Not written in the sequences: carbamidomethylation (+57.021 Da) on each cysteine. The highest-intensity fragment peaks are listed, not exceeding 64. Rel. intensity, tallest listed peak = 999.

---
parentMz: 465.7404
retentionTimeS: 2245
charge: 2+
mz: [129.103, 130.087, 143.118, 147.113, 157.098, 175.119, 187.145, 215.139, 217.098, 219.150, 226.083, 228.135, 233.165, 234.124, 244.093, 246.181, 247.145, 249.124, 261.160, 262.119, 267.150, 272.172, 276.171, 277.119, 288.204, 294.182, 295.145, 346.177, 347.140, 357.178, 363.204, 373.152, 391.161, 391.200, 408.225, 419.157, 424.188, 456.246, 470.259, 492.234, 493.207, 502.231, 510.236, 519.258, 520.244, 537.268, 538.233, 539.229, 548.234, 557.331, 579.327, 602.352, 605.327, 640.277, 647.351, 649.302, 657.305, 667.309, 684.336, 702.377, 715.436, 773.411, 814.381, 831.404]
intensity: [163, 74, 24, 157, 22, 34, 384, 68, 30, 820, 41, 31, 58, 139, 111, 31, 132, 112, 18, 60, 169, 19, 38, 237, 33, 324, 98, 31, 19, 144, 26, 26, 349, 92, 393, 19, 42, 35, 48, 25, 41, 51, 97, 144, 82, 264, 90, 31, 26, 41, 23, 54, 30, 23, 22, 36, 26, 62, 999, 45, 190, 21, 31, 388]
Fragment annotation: 147.11 is y1; 294.18 is y2; 408.23 is y3; 537.27 is y4; 684.34 is y5; 831.40 is y6; 247.15 is b2; 129.10 is y1-H2O; 130.09 is y1-NH3; 276.17 is y2-H2O; 391.20 is y3-NH3; 519.26 is y4-H2O; 520.24 is y4-NH3; 667.31 is y5-NH3; 814.38 is y6-NH3; 219.15 is a2; 226.08 is EN-H2O internal; 234.12 is NF-CO internal; 244.09 is EN internal; 249.12 is FE-CO internal; 262.12 is NF internal; 267.15 is FF-CO internal; 277.12 is FE internal; 295.15 is FF internal; 373.15 is FEN-H2O internal; 391.16 is FEN internal; 424.19 is FFE internal; 538.23 is FFEN internal
Best hit: VFFENFK
Confidence: very strong
PTMs: none | Molecular formula: C47H63N9O11 | Precursor error: +1.7 ppm | Intensity explained: 75% | Species: Homo sapiens | Measured neutral mass: 929.466 Da

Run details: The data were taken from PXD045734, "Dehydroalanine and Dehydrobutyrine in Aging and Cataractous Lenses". This one is from Homo sapiens. Sample conditions: material: lens fiber cells; extract: urea-insoluble fraction. Digestion of the proteins employed trypsin. Spectra from Q Exactive, fragmentation method HCD.